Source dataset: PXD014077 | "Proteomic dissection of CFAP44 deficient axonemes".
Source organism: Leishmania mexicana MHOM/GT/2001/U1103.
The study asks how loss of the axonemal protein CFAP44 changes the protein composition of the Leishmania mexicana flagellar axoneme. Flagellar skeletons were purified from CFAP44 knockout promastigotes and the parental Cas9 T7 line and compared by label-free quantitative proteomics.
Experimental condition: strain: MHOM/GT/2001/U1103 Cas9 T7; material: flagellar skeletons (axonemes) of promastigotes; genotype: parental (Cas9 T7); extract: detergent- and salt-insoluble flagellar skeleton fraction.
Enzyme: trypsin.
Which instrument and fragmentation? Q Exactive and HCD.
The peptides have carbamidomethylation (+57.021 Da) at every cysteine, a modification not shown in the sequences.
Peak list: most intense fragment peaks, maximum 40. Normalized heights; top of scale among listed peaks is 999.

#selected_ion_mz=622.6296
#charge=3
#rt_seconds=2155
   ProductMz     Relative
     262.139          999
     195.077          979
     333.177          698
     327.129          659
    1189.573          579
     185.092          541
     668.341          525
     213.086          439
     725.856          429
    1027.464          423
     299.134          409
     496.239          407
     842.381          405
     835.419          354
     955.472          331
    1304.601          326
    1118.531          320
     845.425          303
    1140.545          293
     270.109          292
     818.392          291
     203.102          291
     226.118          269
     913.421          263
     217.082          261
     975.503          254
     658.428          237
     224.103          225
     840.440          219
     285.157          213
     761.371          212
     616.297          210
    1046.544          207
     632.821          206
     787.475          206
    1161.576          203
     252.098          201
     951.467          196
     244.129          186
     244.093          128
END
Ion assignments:
mz,ion
203.102,a2
213.086,b2-H2O
244.093,GAD internal
244.129,y2-H2O
262.139,y2
270.109,b3-H2O
327.129,b4-H2O
333.177,y3
496.239,y4
632.821,y10²⁺
668.341,y11²⁺
725.856,y12²⁺
761.371,y13²⁺
818.392,y15²⁺
835.419,y7
Possible identities:
#1 ETGGADACLRPEIYADK | 0.99
Modifications: only the fixed ones
Molecular formula: C78H124N22O29S
Theoretical neutral mass: 1864.8625 Da
From protein: EFHB C-terminal EF-hand domain-containing protein (LMXM_36_3330, E9ATB2)
Species: Leishmania mexicana
Order taken from the database: E1-T2, C8-R10, P11-I13, D16-K17